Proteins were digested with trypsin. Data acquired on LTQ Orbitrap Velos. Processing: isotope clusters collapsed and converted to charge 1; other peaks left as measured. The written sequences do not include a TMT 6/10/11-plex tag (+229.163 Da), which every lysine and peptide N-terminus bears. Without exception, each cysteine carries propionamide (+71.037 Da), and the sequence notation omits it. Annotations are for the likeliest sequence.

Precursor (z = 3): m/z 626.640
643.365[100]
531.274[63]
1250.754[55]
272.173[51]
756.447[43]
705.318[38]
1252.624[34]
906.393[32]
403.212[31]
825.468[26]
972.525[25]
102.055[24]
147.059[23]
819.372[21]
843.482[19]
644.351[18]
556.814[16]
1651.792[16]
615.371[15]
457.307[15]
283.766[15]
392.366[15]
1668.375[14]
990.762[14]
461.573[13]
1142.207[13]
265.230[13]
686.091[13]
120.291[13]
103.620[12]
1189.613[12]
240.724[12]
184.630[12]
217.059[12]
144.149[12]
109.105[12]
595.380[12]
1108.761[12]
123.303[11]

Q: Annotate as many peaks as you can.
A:
* 102.055 = Imm-E
* 272.173 = y2
* 403.212 = y3
* 531.274 = y5
* 615.371 = a4
* 643.365 = b4
* 705.318 = y6
* 756.447 = b5
* 819.372 = y7
* 825.468 = b6-H2O
* 843.482 = b6
* 906.393 = y8
* 972.525 = b7

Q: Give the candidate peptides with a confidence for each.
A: VQGELSESNCGAMPR, probability 0.99

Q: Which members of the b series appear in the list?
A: b4, b5, b6 and b7.

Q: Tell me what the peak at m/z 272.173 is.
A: The ion observed at m/z 272.173 is y2. It represents the last 2 residues (PR), charge 1+.

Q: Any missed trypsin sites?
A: None were missed.